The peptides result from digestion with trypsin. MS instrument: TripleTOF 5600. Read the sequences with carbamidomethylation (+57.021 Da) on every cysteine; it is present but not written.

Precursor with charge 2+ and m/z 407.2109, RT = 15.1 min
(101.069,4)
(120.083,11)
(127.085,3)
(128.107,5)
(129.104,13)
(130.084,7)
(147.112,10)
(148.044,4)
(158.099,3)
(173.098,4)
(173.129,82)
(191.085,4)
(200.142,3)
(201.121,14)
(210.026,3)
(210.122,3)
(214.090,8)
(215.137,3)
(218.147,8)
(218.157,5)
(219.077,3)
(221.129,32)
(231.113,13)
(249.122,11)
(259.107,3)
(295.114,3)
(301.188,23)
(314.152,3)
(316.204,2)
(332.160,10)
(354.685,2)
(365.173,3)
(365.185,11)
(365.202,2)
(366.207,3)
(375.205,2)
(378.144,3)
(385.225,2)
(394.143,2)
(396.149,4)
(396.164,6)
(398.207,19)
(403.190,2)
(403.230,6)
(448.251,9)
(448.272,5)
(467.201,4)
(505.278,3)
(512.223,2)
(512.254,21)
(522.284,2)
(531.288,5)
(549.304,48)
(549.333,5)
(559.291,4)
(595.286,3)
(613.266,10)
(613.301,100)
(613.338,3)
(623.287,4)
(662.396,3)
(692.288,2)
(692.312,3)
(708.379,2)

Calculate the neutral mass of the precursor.
Applying (m/z − 1.00728) × 2 yields 812.407 Da.

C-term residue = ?
K, lysine.

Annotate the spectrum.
{"147.11": "y1+ +K", "218.15": "y2+ +A", "365.19": "y3+ +M[Oxidation]", "512.25": "y4+ +F", "613.30": "y5+ +T", "201.12": "b2+ +SL", "130.08": "y1-NH3+", "301.19": "y3-CH4SO+", "448.25": "y4-CH4SO+", "549.30": "y5-CH4SO+", "595.29": "y5-H2O+", "708.38": "y6-H2O+", "354.69": "y6-H2O++", "173.13": "a2+", "398.21": "precursor-H2O++", "191.09": "int. M[Oxidation]A-CO", "215.14": "int. LT", "219.08": "int. M[Oxidation]A", "221.13": "int. TF-CO", "231.11": "int. TF-H2O", "249.12": "int. TF", "120.08": "imm. F"}

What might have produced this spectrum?
SLTFM[Oxidation]AK
Certainty: confident, 99%